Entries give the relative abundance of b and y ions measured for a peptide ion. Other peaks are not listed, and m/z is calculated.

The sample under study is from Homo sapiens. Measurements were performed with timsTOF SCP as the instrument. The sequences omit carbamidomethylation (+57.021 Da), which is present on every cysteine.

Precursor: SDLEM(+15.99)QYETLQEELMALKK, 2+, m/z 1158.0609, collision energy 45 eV
- 316.150 (0.800) b3
- 445.193 (0.671) b4
- 459.329 (1.000) y4
- 590.369 (0.757) y5
- 592.228 (0.914) b5
- 961.539 (0.529) y8
- 1012.393 (0.786) b8

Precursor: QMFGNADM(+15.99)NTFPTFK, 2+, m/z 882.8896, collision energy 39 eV
- 260.106 (0.549) b2
- 294.181 (0.660) y2
- 395.229 (0.743) y3
- 407.175 (0.396) b3
- 464.196 (0.681) b4
- 492.282 (0.639) y4
- 578.239 (0.625) b5
- 639.350 (0.938) y5
- 649.276 (0.292) b6
- 740.398 (0.778) y6
- 854.441 (0.465) y7
- 1116.503 (0.271) y9
- 1187.540 (1.000) y10
- 1358.604 (0.403) y12
- 1618.667 (0.062) b14

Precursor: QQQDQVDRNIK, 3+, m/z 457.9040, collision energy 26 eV
- 372.722 (0.329) y6^2
- 374.240 (0.465) y3
- 436.751 (0.400) y7^2
- 494.265 (1.000) y8^2
- 530.341 (0.400) y4
- 558.294 (0.774) y9^2
- 613.300 (0.419) b10^2
- 622.323 (0.562) y10^2
- 645.368 (0.619) y5
- 727.337 (0.239) b6
- 744.436 (0.581) y6

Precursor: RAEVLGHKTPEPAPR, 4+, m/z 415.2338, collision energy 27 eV
- 272.172 (0.264) y2
- 343.209 (0.370) y3
- 357.188 (0.319) b3
- 440.262 (1.000) y4
- 446.262 (0.321) b8^2
- 456.257 (0.472) b4
- 496.785 (0.432) b9^2
- 545.312 (0.237) b10^2
- 569.304 (0.195) y5
- 569.341 (0.227) b5
- 609.833 (0.467) b11^2
- 626.362 (0.299) b6
- 666.357 (0.180) y6
- 763.421 (0.212) b7
- 767.405 (0.304) y7
- 891.516 (0.158) b8
- 895.500 (0.151) y8

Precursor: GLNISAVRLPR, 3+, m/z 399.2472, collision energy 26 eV
- 272.172 (0.286) y2
- 285.156 (0.491) b3
- 320.716 (0.461) y5^2
- 356.235 (0.560) y6^2
- 385.256 (0.470) y3
- 399.751 (0.803) y7^2
- 456.293 (0.876) y8^2
- 485.272 (0.120) b5
- 513.314 (1.000) y9^2
- 798.494 (0.235) y7

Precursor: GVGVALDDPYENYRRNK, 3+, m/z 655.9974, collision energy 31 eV
- 313.187 (0.708) b4
- 384.224 (0.466) b5
- 620.315 (0.990) y9^2
- 677.829 (1.000) y10^2
- 735.342 (0.787) y11^2
- 791.884 (0.748) y12^2
- 827.403 (0.893) y13^2
- 905.448 (0.932) y15^2

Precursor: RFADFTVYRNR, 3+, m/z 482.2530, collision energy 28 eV
- 304.177 (1.000) b2
- 445.263 (0.426) y3
- 478.259 (0.892) y7^2
- 490.241 (0.915) b4
- 571.291 (0.736) y9^2
- 637.309 (0.504) b5
- 644.825 (0.876) y10^2
- 738.357 (0.333) b6
- 837.425 (0.070) b7
- 1000.489 (0.341) b8

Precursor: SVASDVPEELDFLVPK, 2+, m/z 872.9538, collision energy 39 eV
- 258.145 (0.364) b3
- 343.234 (0.172) y3
- 345.177 (0.387) b4
- 456.318 (0.479) y4
- 460.204 (1.000) b5
- 559.272 (0.766) b6
- 603.386 (0.474) y5
- 718.413 (0.397) y6
- 831.497 (0.302) y7
- 1027.494 (0.249) b10
- 1089.583 (0.215) y9
- 1186.635 (0.387) y10
- 1285.704 (0.392) y11
- 1402.674 (0.244) b13

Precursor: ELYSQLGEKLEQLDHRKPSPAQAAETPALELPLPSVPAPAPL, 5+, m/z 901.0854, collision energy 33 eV
- 229.155 (1.000) y2
- 243.134 (0.712) b2
- 397.245 (0.633) y4
- 406.197 (0.755) b3
- 565.334 (0.856) y6
- 848.488 (0.180) y9
- 1058.625 (0.662) y11

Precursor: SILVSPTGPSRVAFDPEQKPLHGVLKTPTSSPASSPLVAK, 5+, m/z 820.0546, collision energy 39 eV
- 314.207 (0.830) b3
- 413.276 (0.305) b4
- 478.774 (0.575) y10^2
- 621.340 (1.000) y13^2
- 671.864 (0.241) y14^2
- 706.898 (0.319) b14^2
- 772.456 (0.681) y8
- 869.509 (0.596) y9
- 870.499 (0.064) y18^2